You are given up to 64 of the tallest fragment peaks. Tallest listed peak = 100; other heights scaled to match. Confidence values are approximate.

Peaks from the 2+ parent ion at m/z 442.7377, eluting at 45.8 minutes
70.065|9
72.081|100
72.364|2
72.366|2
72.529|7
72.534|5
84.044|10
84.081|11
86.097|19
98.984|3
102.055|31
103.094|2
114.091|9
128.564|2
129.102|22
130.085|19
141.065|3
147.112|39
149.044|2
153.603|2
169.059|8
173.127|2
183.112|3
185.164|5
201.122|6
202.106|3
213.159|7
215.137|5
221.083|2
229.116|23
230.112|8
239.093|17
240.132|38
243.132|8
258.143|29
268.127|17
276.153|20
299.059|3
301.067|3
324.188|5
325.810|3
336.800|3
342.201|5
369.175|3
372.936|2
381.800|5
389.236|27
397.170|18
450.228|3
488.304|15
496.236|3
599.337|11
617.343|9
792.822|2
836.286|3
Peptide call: [-17.0265]-QGVEVLEK, probability 0.99
Precursor mass error: -4.8 ppm | Intensity explained: 83% | Bonds covered: 6 of 7 | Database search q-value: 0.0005 | Protein: D-3-phosphoglycerate dehydrogenase (serA, A0A0K2GHQ9) | Species: Nitrospira moscoviensis
Identified fragments: 147.112 is y1, 276.153 is y2, 389.236 is y3, 488.304 is y4, 617.343 is y5, 169.059 is b2, 268.127 is b3, 397.170 is b4, 496.236 is b5, 129.102 is y1-H2O, 130.085 is y1-NH3, 258.143 is y2-H2O, 599.337 is y5-H2O, 84.044 is a1, 141.065 is a2, 240.132 is a3, 369.175 is a4, 185.164 is int VL-CO, 201.122 is int VE-CO, 213.159 is int VL, 215.137 is int LE-CO, 229.116 is int VE, 243.132 is int LE, 324.188 is int EVL-H2O, 342.201 is int EVL, 72.081 is imm V, 84.081 is imm K-NH3, 86.097 is imm L/I, 102.055 is imm E

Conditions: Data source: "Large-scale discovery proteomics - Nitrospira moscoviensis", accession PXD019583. Derived from Nitrospira moscoviensis. The sample: run type: fraction series; strain: M-1; genome: NZ_CP011801.1; material: cells; medium: NOB mineral salts medium with nitrite; setting: membrane bioreactor, steady state; extract: soluble protein fraction, high pH reversed-phase fractionated; fraction: high pH fraction 1. Digest: trypsin. The spectra were recorded on Q Exactive.